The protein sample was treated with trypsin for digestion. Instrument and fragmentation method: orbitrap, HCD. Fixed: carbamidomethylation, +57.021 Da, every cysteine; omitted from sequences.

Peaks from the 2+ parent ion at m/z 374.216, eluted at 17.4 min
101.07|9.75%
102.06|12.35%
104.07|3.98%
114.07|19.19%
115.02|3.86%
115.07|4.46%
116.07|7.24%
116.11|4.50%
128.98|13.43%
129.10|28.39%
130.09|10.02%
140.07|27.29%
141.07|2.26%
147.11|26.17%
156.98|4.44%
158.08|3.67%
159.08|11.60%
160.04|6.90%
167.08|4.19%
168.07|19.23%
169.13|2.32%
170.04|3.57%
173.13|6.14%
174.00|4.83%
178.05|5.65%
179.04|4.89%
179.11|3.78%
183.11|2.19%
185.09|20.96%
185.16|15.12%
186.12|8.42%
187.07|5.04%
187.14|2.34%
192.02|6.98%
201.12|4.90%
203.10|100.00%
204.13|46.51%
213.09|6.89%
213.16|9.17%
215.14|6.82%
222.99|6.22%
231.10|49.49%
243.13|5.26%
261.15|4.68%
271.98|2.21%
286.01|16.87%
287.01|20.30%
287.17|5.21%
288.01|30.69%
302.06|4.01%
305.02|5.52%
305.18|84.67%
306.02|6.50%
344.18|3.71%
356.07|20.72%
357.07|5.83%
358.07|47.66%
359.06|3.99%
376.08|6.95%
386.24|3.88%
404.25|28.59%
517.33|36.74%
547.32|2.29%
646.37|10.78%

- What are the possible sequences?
  TELVTGK
Reliability: secure, 99%

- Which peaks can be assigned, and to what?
  203.10 → a2
305.18 → y3
231.10 → b2
204.13 → y2
517.33 → y5
404.25 → y4
129.10 → y1-H2O
147.11 → y1
185.16 → int LV-CO
102.06 → immonium E
159.08 → int TG
646.37 → y6
130.09 → y1-NH3
213.16 → int LV
186.12 → y2-H2O
213.09 → b2-H2O
215.14 → int EL-CO
173.13 → int VT-CO
243.13 → int EL
287.17 → y3-H2O
201.12 → int VT
386.24 → y4-H2O
344.18 → b3
141.07 → int TG-H2O
183.11 → int VT-H2O

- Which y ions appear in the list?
  y1, y2, y3, y4, y5 and y6.

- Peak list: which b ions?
  b2 and b3.

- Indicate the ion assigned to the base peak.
  What appears at m/z 203.10 is a2, namely the first 2 residues (TE), charge 1+, minus CO.